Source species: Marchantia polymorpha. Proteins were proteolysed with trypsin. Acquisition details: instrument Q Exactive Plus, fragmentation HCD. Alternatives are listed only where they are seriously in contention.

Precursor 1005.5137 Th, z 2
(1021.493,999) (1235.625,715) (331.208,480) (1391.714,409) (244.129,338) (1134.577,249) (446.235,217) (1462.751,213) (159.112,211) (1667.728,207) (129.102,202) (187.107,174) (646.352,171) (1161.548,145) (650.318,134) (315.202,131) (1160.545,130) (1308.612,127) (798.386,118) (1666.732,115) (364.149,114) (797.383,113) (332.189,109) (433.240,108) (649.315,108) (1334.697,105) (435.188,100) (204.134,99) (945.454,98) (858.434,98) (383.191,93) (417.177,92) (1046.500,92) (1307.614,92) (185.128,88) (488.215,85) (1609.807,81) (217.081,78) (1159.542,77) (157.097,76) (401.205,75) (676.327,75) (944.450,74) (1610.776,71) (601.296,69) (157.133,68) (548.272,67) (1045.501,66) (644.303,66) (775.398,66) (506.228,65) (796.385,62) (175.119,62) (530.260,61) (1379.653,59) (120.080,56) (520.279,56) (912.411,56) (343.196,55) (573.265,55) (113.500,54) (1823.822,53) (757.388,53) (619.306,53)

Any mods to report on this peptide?
Yes. To be listed: deamidation on N16.

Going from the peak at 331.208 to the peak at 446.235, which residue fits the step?
Measured gap 115.027 versus residue mass 115.027: a match to asparagine (N) with deamidation.

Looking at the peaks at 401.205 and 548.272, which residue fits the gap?
The distance between the peaks is 147.067, which fits the residue mass of phenylalanine (F), 147.068.

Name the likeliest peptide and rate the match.
- ALSEFAGVTLPYDTVN[Deamidated]GVR | 0.98

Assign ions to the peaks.
175.119 = y1, 331.208 = y3, 446.235 = y4, 646.352 = y6, 1021.493 = y9, 1134.577 = y10, 1235.625 = y11, 1334.697 = y12, 1391.714 = y13, 1462.751 = y14, 1609.807 = y15, 185.128 = b2, 401.205 = b4, 548.272 = b5, 619.306 = b6, 676.327 = b7, 775.398 = b8, 383.191 = b4-H2O, 530.260 = b5-H2O, 601.296 = b6-H2O, 757.388 = b8-H2O, 858.434 = b9-H2O, 157.133 = a2, 520.279 = a5, 129.102 = internal GV-CO, 157.097 = internal GV, 217.081 = internal SE, 364.149 = internal SEF, 435.188 = internal SEFA, 120.080 = Imm-F

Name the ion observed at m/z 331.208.
What appears at m/z 331.208 is y3, namely the last 3 residues (GVR), charge 1+.